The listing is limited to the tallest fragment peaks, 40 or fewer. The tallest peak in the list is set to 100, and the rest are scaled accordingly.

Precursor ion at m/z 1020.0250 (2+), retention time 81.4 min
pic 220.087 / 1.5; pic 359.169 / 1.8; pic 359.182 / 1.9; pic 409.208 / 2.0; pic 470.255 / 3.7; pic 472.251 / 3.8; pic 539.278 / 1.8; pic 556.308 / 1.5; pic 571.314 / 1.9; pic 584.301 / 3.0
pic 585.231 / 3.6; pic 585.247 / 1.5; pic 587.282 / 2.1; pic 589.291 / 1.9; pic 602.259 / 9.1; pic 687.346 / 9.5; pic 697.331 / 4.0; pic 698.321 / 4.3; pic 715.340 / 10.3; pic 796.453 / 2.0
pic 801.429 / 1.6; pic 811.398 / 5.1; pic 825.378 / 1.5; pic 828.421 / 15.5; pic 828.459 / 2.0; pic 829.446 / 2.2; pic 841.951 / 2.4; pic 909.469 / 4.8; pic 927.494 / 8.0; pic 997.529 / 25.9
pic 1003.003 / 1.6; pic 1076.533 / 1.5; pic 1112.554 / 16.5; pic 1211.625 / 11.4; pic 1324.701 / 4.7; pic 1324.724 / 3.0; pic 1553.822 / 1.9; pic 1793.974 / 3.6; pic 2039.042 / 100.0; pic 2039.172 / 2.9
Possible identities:
1. MNLQDLLVDPETVVHSTK	99%
Theoretical neutral mass: 2038.0405 Da | Mass error: -2.5 ppm | Matched intensity: 85% | Bonds covered: 9 of 17 | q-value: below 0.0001 | Source protein: B30.2/SPRY domain-containing protein (GSONMT00061512001, A0A060WJB1) | Residues: 198-215 | Order not fixed by the main ion series: M1-N2, Q4-D5, P10-V13, H15-K18
Interpreted peaks: [(359.169, "b3"), (472.251, "y4"), (571.314, "y5"), (585.231, "b5-NH3"), (602.259, "b5"), (687.346, "a6"), (697.331, "b6-H2O"), (698.321, "b6-NH3"), (715.340, "b6"), (811.398, "b7-NH3"), (828.421, "b7"), (909.469, "b8-H2O"), (927.494, "b8"), (997.529, "y9"), (1112.554, "y10"), (1211.625, "y11"), (1324.701, "y12"), (1793.974, "y16"), (2039.042, "precursor")]

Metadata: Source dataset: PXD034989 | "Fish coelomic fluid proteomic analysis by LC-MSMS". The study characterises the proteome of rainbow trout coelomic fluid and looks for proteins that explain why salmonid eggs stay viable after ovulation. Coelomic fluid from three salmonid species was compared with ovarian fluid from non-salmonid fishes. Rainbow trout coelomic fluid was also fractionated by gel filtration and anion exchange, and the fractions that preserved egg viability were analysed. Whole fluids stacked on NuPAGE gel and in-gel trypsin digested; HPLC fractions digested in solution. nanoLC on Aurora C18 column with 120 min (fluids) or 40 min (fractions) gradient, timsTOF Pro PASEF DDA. enzyme=trypsin. MS/MS acquired on timsTOF Pro.